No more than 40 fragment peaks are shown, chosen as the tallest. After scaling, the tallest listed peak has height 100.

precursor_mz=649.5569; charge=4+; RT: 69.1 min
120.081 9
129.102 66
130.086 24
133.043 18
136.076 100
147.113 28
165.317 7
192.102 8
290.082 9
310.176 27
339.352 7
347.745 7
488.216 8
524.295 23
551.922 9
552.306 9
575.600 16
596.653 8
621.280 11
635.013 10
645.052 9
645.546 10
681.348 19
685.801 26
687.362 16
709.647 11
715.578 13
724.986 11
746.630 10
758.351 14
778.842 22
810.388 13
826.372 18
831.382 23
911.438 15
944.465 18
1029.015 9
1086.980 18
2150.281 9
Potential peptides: {"YRNFSYLHC[Carbamidomethyl]EWKTEEELYK": "99%"}
Modified residues: carbamidomethylation on C9 | Chemical formula: C119H167N29O35S | Theoretical neutral mass: 2594.1900 Da | Mass error: +3.3 ppm | Explained intensity: 71% | Bond coverage: 12 of 18 | Protein match: Chromodomain-helicase-DNA-binding protein 7 (LOC113501251, A0A7E5WBN9) | Protein positions: 1421-1439 | Organism: Trichoplusia ni | Measured neutral mass: 2594.198 Da
Fragment annotation:
  136.076 immonium Y
  129.102 y1-H2O
  147.113 y1
  310.176 y2
  685.801 b10++
  130.086 y1-NH3
  831.382 b6
  778.842 b11++
  681.348 y5
  826.372 y12++
  1086.980 b16++
  944.465 b7
  133.043 immonium C(cam)
  911.438 y7
  810.388 y6
  621.280 b9++
  724.986 b16+++
  552.306 y4
  645.052 parent-H2O++++
  120.081 immonium F
  290.082 internal C[Carbamidomethyl]E

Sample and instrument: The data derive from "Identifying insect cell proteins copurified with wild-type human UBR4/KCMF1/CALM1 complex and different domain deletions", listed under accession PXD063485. The origin of the sample is Trichoplusia ni. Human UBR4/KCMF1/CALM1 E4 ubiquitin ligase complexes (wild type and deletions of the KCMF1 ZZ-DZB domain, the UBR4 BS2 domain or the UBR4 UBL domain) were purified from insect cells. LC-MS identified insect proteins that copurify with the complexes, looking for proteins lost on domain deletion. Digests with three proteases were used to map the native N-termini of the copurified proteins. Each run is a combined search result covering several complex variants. The sample: strain: High Five cells; material: purified recombinant human UBR4/KCMF1/CALM1 complex with copurified insect proteins; extract: HisTrap affinity and size-exclusion purification. The proteins had been digested by trypsin. Mass spectrometer Orbitrap Exploris 480, fragmentation HCD.